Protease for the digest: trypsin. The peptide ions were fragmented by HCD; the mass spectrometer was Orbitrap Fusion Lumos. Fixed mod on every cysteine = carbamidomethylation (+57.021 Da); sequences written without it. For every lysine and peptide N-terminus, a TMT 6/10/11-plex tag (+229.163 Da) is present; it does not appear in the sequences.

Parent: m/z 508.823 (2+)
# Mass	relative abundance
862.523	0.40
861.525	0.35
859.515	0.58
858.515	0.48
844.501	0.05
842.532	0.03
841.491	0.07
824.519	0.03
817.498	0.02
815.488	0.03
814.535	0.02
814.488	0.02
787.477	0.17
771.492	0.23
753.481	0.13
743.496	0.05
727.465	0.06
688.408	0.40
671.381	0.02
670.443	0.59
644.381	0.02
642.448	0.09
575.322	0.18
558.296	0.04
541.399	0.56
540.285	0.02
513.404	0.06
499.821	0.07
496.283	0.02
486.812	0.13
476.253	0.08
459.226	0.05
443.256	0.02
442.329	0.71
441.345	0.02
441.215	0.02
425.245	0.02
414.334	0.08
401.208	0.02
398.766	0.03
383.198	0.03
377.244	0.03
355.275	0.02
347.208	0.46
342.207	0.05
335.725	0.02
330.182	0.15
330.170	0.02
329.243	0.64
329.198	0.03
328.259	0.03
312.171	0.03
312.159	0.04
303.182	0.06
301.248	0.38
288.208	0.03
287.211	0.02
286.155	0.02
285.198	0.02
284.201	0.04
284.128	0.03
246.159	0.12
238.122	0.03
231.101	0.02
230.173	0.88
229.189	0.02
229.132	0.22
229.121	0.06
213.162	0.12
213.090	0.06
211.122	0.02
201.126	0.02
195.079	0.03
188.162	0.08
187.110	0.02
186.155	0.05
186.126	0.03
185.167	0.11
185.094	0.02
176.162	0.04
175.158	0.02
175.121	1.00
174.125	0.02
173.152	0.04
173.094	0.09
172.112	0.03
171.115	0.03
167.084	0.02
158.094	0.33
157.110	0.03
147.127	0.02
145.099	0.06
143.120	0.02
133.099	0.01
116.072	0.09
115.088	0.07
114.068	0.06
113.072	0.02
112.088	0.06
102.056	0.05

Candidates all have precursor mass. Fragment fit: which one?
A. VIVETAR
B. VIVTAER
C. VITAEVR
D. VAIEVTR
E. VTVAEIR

A. Matches among the b and y ions: 12 for A, 9 for B, 6 for C, 4 for D and 5 for E.

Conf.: confident, 99%
What each peak is:
102.056	imm E
112.088	imm R-NH3
145.099	int(TA-CO)
157.110	y1-H2O+
158.094	y1-NH3+
173.094	int(TA)
175.121	y1+
185.167	int(IV-CO)
201.126	int(VE-CO)
213.090	int(ET-H2O)
213.162	int(IV)
229.121	int(VE)
229.132	y2-NH3+
230.173	intact tag
231.101	int(ET)
246.159	y2+
301.248	a1+
312.159	int(VET-H2O)
329.198	y3-H2O+
329.243	b1+
330.170	int(VET)
330.182	y3-NH3+
342.207	int(IVE)
347.208	y3+
401.208	int(VETA)
414.334	a2+
442.329	b2+
443.256	int(IVET)
459.226	y4-NH3+
476.253	y4+
499.821	precursor-H2O++
513.404	a3+
541.399	b3+
558.296	y5-NH3+
575.322	y5+
642.448	a4+
670.443	b4+
671.381	y6-NH3+
688.408	y6+
743.496	a5+
753.481	b5-H2O+
771.492	b5+
814.535	a6+
824.519	b6-H2O+
842.532	b6+